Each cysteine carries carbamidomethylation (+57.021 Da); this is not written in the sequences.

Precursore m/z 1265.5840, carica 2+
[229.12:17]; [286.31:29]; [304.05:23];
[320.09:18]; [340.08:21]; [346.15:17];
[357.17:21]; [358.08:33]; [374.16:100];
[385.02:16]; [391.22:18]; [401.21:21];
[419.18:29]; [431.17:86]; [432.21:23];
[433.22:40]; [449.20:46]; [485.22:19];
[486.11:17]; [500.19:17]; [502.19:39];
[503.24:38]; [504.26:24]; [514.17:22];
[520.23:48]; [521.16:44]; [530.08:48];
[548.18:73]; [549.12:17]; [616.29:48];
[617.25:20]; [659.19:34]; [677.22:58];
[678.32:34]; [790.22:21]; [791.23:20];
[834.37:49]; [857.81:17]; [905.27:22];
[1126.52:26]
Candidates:
- EDFGVEIDPSSIDYESMLENIK (prob. 99%)
PTMs: none
Formula: C110H168N24O42S
Calculated mass: 2529.1469 Da
Precursor error: +2.6 ppm
Share of listed intensity explained: 63%
From protein: Uncharacterized protein (zpdP, S5DQA5)
Location: 22-43
Taxon: Bacillus subtilis
Neutral mass: 2529.153 Da
Order not fixed by the main ion series: E1-G4, P9-D13, Y14-E15, S16-M17, N20-K22
Fragment assignments:
y3-NH3: 357.17
y3: 374.16
b4-H2O: 431.17
b4-H2O isotope: 432.21
b4: 449.20
y4-H2O: 485.22
y4: 503.24
a5: 520.23
b5-H2O: 530.08
b5: 548.18
b5 isotope: 549.12
y5: 616.29
y5 isotope: 617.25
b6-H2O: 659.19
b6: 677.22
b6 isotope: 678.32
b7: 790.22
y7: 834.37
b8: 905.27
y9: 1126.52

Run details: The sample was prepared from Bacillus subtilis subsp. subtilis NCIB 3610 = ATCC 6051 = DSM 10. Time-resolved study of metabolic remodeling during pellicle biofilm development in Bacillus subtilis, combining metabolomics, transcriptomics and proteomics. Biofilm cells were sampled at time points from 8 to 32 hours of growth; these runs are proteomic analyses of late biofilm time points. Sample conditions: strain: NCIB 3610; material: pellicle biofilm cells; time: 28 h. Peptides were produced with trypsin as the protease. Fragmentation method: HCD. Fragment m/z values are accurate only to about 0.5.